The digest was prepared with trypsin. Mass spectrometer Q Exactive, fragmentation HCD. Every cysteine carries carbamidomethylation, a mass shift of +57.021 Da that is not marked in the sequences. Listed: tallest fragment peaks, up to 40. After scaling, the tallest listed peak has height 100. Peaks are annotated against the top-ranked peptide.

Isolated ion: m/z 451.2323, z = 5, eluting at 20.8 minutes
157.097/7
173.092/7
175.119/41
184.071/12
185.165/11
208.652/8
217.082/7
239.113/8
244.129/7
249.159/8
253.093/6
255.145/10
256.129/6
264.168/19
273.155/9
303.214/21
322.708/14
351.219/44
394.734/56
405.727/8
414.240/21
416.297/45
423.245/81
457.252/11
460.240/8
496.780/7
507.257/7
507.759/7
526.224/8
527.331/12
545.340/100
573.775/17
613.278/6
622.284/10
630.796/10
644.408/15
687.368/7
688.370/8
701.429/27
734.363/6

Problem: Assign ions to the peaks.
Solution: 175.119: y1 | 303.214: y2 | 416.297: y3 | 208.652: y3^2 | 545.340: y4 | 644.408: y5 | 322.708: y5^2 | 701.429: y6 | 351.219: y6^2 | 394.734: y7^2 | 423.245: y8^2 | 496.780: y9^2 | 173.092: b2 | 526.224: b5 | 573.775: b10^2 | 630.796: b11^2 | 527.331: y4-H2O | 264.168: y4-H2O^2 | 414.240: y8-H2O^2 | 256.129: b3-H2O | 507.257: b9-H2O^2 | 622.284: b11-NH3^2 | 157.097: internal GV | 217.082: internal TD | 239.113: internal TH | 244.129: internal DK | 253.093: internal HD | 507.759: b9-H2O^2 iso1

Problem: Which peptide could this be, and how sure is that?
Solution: ATTHDKYLTDNFGSGVELKR
Est. probability: 99%

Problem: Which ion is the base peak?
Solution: The identity of the m/z 545.340 peak is y4: the last 4 residues (ELKR), charge 1+.

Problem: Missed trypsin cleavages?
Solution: 2, located after K6 and K19.

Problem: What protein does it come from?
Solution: Arginine/ornithine periplasmic binding protein-dependent transporter (aotJ, B6EH61), residues 140 to 159.